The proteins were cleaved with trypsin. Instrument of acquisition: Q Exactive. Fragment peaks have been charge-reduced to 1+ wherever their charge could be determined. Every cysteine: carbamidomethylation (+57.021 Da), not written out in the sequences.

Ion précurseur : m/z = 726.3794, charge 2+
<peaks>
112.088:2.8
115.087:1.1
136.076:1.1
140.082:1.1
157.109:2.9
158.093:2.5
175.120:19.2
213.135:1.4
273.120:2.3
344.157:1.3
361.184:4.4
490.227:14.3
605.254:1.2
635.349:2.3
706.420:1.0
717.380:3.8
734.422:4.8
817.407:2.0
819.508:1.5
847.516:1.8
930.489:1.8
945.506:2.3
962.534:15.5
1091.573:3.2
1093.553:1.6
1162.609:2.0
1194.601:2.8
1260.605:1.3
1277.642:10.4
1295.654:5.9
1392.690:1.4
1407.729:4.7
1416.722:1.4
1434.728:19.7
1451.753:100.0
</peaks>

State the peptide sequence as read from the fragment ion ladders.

The precursor has m/z 726.3794 and charge 2+, which gives a neutral mass of 1450.744 Da.

y ions: C-terminus first, starting mass water plus a proton (19.018):
y1 175.120: +156.102 = R
y(n) 361.184: +186.064 = perhaps W, or A + D, or E + G (order unknown)
y(n) 490.227: +129.043 = E
y(n) 605.254: +115.027 = D
y(n) 817.407: +212.153 = perhaps L/I + V (order unknown)
y(n) 930.489: +113.082 = L/I
y(n) 1093.553: +163.064 = Y
y(n) 1194.601: +101.048 = T
y(n) 1295.654: +101.053 = T
Gap between the last y ion and the whole peptide (MH+): 156.10 = R

b ions read from the N-terminal end; the starting point is a proton (1.007):
b(n) 635.349: +634.342 = a gap of unknown composition
b(n) 734.422: +99.073 = V
b(n) 962.534: +228.112 = perhaps D + L/I, or E + V, or M + P (order unknown)
b(n) 1091.573: +129.039 = E
b(n) 1162.609: +71.036 = A
b(n) 1277.642: +115.033 = D
The gap from the last b ion to the whole peptide (MH+, less water) is 156.10, which corresponds to R

The complement of y 605.254 lies 113.08 from b 734.422: L/I

Sequence matched: RTTYLVLDEADR (theoretical mass 1450.742 Da). Caveat: nothing in these steps tells L from I.

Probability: 99%
Peaks accounted for:
1451.753	prec
175.120	y1
962.534	b8
490.227	y4
1277.642	b11
1295.654	y11
734.422	b6
361.184	y3
717.380	prec-H2O 2+
1091.573	b9
157.109	y1-H2O
112.088	imm R-NH3
1194.601	y10
158.093	y1-NH3
273.120	y2-NH3
635.349	b5
945.506	b8-NH3
1162.609	b10
817.407	y7
930.489	y8
1093.553	y9
1260.605	b11-NH3
344.157	y3-NH3
605.254	y5
136.076	imm Y